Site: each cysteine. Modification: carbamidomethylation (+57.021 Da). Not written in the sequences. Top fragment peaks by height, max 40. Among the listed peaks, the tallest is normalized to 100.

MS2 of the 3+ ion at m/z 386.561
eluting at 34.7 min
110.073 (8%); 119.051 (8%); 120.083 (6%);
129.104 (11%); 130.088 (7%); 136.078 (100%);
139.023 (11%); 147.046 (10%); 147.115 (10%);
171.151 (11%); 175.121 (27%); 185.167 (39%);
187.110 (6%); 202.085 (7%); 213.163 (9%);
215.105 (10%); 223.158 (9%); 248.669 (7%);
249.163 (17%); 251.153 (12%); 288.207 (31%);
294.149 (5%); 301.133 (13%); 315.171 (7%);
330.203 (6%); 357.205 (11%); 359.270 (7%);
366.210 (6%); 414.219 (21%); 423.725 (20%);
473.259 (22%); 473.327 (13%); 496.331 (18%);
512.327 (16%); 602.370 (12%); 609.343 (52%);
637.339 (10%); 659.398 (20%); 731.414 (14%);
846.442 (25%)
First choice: LVVDEEGKLR (confidence 99%)
Mods: none
Formula: C50H88N14O17
Calculated monoisotopic mass: 1156.6452 Da
Bond coverage: 7 of 9
Residues whose order the peaks leave open: L1-V2, G7-K8
Identified fragments: {"y1": 175.121, "a2": 185.167, "b2": 213.163, "y2": 288.207, "internal EGK": 315.171, "y6-H2O++": 357.205, "y6++": 366.210, "y7++": 423.725, "y8++": 473.259, "y4": 473.327, "y5": 602.370, "y6": 731.414, "y7": 846.442}

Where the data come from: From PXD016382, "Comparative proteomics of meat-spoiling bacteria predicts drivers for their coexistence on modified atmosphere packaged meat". Sample details: material: bacterial cells; medium: meat simulation medium; time: exponential growth phase. Digestion of the proteins employed trypsin. Instrument: Q Exactive HF-X; fragmentation: HCD.